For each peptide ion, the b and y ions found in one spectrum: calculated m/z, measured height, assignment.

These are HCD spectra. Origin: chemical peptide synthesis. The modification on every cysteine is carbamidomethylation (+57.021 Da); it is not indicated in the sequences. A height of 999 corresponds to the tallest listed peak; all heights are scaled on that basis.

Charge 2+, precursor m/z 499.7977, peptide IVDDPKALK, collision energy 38
147.1128 150 y1
213.1598 150 b2
260.1969 60 y2
278.6945 40 y5²⁺
328.1867 20 b3
331.2340 220 y3
393.7214 20 y7²⁺
443.2556 10 y8²⁺
459.3289 70 y4
556.3817 999 y5
671.4086 100 y6
739.3985 80 b7
786.4356 330 y7
885.5040 180 y8

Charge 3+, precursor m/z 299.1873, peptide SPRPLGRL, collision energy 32
132.1019 60 y1
171.1002 60 b3²⁺
278.1843 160 y5²⁺
288.2030 50 y2
341.1932 200 b3
345.2245 749 y3
356.2348 370 y6²⁺
404.7612 759 y7²⁺
458.3085 450 y4
555.3613 999 y5

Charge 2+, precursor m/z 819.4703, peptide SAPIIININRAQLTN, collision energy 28
133.0608 190 y1
159.0764 70 b2
234.1084 569 y2
256.1292 480 b3
347.1925 250 y3
369.2133 729 b4
475.2511 80 y4
482.2973 450 b5
595.3813 80 b6
646.3777 170 b12²⁺
702.3893 120 y6
740.4357 460 y13²⁺
816.4323 460 y7
822.5084 70 b8
929.5163 340 y8
1043.5592 839 y9
1092.6523 140 b10
1156.6433 999 y10
1163.6896 210 b11
1269.7274 460 y11
1291.7480 330 b12
1404.8322 220 b13
1479.8641 70 y13

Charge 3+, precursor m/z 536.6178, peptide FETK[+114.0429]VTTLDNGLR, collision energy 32
175.1190 130 y1
277.1183 310 b2
288.2030 30 y2
344.1928 160 y6²⁺
345.2245 170 y3
378.1660 50 b3
445.2405 30 y8²⁺
459.2674 549 y4
574.2944 999 y5
575.2930 330 b9²⁺
620.3038 80 b4
666.3675 50 y11²⁺
687.3784 410 y6
719.3723 170 b5
788.4261 380 y7
820.4199 50 b6
889.4738 370 y8
921.4677 80 b7
988.5422 200 y9

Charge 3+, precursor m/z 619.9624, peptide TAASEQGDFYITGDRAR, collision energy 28
173.0921 370 b2
175.1190 10 y1
244.1292 110 b3
331.1612 20 b4
402.2572 50 y3
460.2038 10 b5
476.2540 20 y8²⁺
549.7881 160 y9²⁺
607.3016 40 y10²⁺
635.8124 320 y11²⁺
699.8417 340 y12²⁺
764.3630 280 y13²⁺
807.8790 729 y14²⁺
843.3975 999 y15²⁺
878.9161 70 y16²⁺

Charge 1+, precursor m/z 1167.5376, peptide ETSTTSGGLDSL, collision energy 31
219.1339 311 y2
231.0975 444 b2
334.1609 422 y3
419.1772 333 b4
561.2878 621 y6
648.3199 999 y7
721.2999 599 b8
749.3676 488 y8
850.4153 377 y9
937.4473 333 y10
949.4109 333 b10

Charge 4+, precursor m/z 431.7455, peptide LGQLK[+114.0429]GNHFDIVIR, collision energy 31
171.1128 220 b2
175.1190 370 y1
194.1394 50 y3²⁺
250.6814 10 y4²⁺
288.2030 719 y2
299.1714 669 b3
381.7291 40 y6²⁺
387.2714 689 y3
412.2554 100 b4
438.2422 30 y10³⁺
450.2585 350 y7²⁺
475.9369 70 y11³⁺
481.7620 60 b8²⁺
500.3555 579 y4
507.2800 330 y8²⁺
518.6231 200 y12³⁺
535.7907 889 y9²⁺
612.8096 170 b10²⁺
615.3824 999 y5
654.3933 30 b5
656.8597 559 y10²⁺
669.3517 20 b11²⁺
711.4148 20 b6
713.4017 380 y11²⁺
762.4509 579 y6
777.4310 50 y12²⁺
899.5098 90 y7
1013.5527 20 y8
1070.5741 120 y9

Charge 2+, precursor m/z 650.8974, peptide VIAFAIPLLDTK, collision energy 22
147.1128 10 y1
213.1598 539 b2
248.1605 40 y2
284.1969 310 b3
363.1874 60 y3
431.2653 100 b4
476.2715 20 y4
502.3024 250 b5
509.3026 20 y9²⁺
544.8212 130 y10²⁺
589.3555 10 y5
601.3632 40 y11²⁺
615.3865 260 b6
686.4083 729 y6
799.4924 300 y7
870.5295 440 y8
938.6074 20 b9
1017.5979 370 y9
1088.6350 999 y10
1201.7191 10 y11

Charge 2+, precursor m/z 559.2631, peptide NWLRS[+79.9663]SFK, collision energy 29
147.1128 999 y1
294.1812 330 y2
301.1295 360 b2
414.2136 250 b3
570.3147 370 b4
704.3127 100 y5
817.3968 390 y6

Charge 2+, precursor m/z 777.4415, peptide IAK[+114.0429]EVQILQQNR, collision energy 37
175.1190 170 y1
185.1284 50 b2
289.1619 110 y2
417.2205 190 y3
427.2664 380 b3
545.2791 380 y4
556.3090 90 b4
655.3774 50 b5
658.3631 629 y5
685.3810 20 y10²⁺
771.4471 480 y6
783.4359 60 b6
899.5057 899 y7
998.5742 989 y8
1127.6167 999 y9
1369.7546 120 y10
1440.7917 60 y11

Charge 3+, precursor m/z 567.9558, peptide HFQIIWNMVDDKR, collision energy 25
152.1106 90 y2²⁺
175.1190 128 y1
209.6241 38 y3²⁺
263.6423 26 b4²⁺
267.1375 26 y4²⁺
285.1346 192 b2
303.2139 435 y2
316.6718 128 y5²⁺
320.1843 90 b5²⁺
382.1920 154 y6²⁺
413.1932 141 b3
413.2239 154 b6²⁺
418.2408 64 y3
439.2134 205 y7²⁺
470.2454 102 b7²⁺
526.2772 628 b4
532.2531 282 y8²⁺
533.2678 525 y4
535.7656 115 b8²⁺
585.2999 26 b9²⁺
588.7952 77 y9²⁺
632.3362 717 y5
639.3613 999 b5
645.3372 38 y10²⁺
709.3665 218 y11²⁺
763.3767 435 y6
764.3743 154 b12²⁺
782.9007 269 y12²⁺
825.4406 230 b6
877.4196 397 y7
939.4835 423 b7
1063.4989 205 y8
1070.5240 154 b8
1176.5830 38 y9
1399.6464 26 b11

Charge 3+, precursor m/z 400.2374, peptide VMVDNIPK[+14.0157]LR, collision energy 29
175.1190 90 y1
231.1162 160 b2
264.1868 100 y4²⁺
288.2030 30 y2
320.7289 30 y5²⁺
377.7503 310 y6²⁺
430.3136 30 y3
435.2638 330 y7²⁺
484.7980 869 y8²⁺
527.3664 999 y4
550.3182 470 y9²⁺
640.4504 80 y5
754.4934 170 y6
869.5203 360 y7
968.5887 40 y8